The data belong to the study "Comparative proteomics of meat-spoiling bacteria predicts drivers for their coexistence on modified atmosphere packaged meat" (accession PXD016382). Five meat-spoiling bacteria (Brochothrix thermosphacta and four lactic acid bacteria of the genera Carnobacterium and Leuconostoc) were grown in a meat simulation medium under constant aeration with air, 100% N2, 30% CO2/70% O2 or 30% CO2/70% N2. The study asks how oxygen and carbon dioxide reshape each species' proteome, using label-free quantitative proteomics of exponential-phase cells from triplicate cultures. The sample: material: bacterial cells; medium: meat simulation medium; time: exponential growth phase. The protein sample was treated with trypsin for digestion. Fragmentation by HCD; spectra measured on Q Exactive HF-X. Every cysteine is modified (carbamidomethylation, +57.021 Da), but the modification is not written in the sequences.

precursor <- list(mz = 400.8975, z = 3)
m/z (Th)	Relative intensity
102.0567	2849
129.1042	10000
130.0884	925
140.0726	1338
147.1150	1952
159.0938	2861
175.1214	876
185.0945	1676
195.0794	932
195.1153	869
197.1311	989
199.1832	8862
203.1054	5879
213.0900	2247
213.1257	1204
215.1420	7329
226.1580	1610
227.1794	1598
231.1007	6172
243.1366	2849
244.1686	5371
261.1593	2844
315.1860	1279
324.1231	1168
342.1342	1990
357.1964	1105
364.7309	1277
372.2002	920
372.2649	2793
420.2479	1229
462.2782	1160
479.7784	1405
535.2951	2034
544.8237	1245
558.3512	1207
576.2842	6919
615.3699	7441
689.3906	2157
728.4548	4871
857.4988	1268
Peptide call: LETELGWKPK
Estimated probability: 99%
Modifications: none
Mass error: +13.0 ppm
Matched intensity: 54%
Backbone bonds with an ion: 8 of 9
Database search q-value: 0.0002
Precursor neutral mass: 1199.671 Da
Assignments: 147.12 [y(1)], 244.17 [y(2)], 372.26 [y(3)], 558.35 [y(4)], 615.37 [y(5)], 728.45 [y(6)], 364.73 [y(6)^2], 857.50 [y(7)], 479.78 [y(8)^2], 243.14 [b(2)], 129.10 [y(1)-18], 130.09 [y(1)-17], 226.16 [y(2)-18], 420.25 [y(7)-18^2], 535.30 [y(9)-18^2], 215.14 [a(2)], 357.20 [LGW internal], 102.06 [E immonium], 159.09 [W immonium]